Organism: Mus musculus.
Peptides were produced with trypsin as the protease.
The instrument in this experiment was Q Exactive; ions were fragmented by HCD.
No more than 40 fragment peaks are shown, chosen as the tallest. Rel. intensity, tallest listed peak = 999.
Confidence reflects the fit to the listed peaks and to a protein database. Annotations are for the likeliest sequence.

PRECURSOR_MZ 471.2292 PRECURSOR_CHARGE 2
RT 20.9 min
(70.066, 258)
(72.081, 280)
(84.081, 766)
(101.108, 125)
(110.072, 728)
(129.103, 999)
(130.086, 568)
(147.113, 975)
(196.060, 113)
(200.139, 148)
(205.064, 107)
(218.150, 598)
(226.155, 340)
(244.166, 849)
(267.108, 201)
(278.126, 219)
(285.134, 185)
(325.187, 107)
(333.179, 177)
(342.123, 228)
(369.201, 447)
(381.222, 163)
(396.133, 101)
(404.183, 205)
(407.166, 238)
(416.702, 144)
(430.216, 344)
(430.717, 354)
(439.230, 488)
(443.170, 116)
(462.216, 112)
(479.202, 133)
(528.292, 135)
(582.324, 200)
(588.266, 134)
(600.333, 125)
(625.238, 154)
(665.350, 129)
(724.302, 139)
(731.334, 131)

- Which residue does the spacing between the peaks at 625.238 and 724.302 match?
  Gap of 99.064 observed, consistent with residue mass 99.068 for valine (V).

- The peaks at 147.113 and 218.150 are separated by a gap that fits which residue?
  Gap 71.037: alanine (A), residue mass 71.037.

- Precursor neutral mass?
  By the relation M = (m/z − 1.00728) × 2, M is 940.444 Da.

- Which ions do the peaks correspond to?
  147.113 -> y1 | 218.150 -> y2 | 600.333 -> y6 | 369.201 -> y7^2 | 205.064 -> b2 | 342.123 -> b3 | 625.238 -> b6 | 724.302 -> b7 | 129.103 -> y1-H2O | 130.086 -> y1-NH3 | 200.139 -> y2-H2O | 582.324 -> y6-H2O | 278.126 -> b3-CH4SO | 407.166 -> b4-CH4SO | 439.230 -> parent-CH4SO^2 | 267.108 -> internal-HE | 325.187 -> internal-PGVA | 70.066 -> immonium P | 72.081 -> immonium V | 84.081 -> immonium K-NH3 | 101.108 -> immonium K | 110.072 -> immonium H

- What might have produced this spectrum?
  M[+15.9949]GHEPGVAK
Confidence in the match: 99%

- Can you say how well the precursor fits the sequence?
  The m/z calculates to 471.2291, so the error is +0.2 ppm.

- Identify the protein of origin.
  Claudin-11 (Cldn11, Q60771), residues 108 to 116.

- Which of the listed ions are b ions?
  b2, b3, b6 and b7.

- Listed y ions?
  y1, y2, y6 and y7.